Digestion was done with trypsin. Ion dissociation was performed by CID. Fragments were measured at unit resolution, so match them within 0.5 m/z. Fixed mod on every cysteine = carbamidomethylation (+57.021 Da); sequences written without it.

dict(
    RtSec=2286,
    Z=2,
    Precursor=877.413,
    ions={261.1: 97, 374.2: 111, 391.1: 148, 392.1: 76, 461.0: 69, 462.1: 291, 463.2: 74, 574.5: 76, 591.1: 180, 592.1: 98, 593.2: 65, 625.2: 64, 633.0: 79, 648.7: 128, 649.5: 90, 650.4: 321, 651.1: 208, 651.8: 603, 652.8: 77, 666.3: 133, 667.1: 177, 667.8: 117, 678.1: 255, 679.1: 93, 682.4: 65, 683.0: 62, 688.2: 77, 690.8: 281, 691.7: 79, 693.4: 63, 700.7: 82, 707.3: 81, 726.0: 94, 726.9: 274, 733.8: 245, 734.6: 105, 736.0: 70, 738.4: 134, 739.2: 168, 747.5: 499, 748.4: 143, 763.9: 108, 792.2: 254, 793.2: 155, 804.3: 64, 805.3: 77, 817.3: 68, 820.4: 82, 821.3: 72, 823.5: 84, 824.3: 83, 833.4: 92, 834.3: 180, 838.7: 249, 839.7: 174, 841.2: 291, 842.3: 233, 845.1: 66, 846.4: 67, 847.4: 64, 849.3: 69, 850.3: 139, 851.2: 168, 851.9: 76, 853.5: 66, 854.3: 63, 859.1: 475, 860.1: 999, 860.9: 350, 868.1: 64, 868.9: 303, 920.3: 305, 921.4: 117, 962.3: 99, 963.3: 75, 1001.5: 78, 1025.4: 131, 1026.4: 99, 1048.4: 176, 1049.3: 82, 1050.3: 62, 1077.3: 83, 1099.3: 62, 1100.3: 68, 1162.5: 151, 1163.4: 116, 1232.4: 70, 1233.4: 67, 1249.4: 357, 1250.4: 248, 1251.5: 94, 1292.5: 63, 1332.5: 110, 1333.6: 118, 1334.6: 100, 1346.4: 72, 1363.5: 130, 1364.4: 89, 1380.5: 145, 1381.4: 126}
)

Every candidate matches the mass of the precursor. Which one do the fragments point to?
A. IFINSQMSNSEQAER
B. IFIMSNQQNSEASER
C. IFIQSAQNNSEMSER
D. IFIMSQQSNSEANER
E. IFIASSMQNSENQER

Answer B: IFIMSNQQNSEASER.

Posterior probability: 0.99
Identified fragments: 391.1: y3 +SER, 462.1: y4 +A, 591.1: y5 +E, 678.1: y6 +S, 792.2: y7 +N, 920.3: y8 +Q, 1048.4: y9 +Q, 1162.5: y10 +N, 1249.4: y11 +S, 625.2: y11(2+), 1380.5: y12 +M, 690.8: y12(2+), 747.5: y13(2+) +I, 261.1: b2 +IF, 374.2: b3 +I, 834.3: b7, 962.3: b8 +Q, 1292.5: b11 +NSE, 1232.4: y11-17, 688.2: b6-18, 817.3: b7-17, 1346.4: b12-17, 1363.5: b12 or y12-17, 463.2: y4 13C, 679.1: y6 13C, 793.2: y7 13C, 921.4: y8 13C, 963.3: b8 13C, 1049.3: y9 13C, 1233.4: y11-17 13C, 1250.4: y11 13C, 1381.4: y12 13C